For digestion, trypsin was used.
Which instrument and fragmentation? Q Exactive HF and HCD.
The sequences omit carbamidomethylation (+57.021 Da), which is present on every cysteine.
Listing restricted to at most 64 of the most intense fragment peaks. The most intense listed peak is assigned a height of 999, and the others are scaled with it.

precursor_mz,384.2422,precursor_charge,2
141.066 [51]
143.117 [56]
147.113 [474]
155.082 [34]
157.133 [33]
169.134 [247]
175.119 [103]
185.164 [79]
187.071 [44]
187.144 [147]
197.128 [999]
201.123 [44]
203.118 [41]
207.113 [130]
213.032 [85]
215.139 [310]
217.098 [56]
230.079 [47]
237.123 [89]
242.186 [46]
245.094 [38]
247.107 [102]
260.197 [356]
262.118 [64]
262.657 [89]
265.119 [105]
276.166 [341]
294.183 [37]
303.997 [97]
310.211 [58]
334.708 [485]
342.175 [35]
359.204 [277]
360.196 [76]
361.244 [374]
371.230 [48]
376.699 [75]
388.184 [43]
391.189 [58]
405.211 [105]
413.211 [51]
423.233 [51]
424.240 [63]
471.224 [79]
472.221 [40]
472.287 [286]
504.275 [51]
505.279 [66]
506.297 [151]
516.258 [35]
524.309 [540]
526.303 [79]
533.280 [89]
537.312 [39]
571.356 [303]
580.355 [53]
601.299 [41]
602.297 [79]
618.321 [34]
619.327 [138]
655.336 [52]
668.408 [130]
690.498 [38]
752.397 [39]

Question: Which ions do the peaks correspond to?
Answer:
175.119,y1+
359.204,y3+
472.287,y4+
571.356,y5+
668.408,y6+
334.708,y6++
197.128,b2+
342.175,y3-NH3+
169.134,a2+
310.211,PVI internal

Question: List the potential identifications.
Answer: VPVIPSR
Confidence: 0.99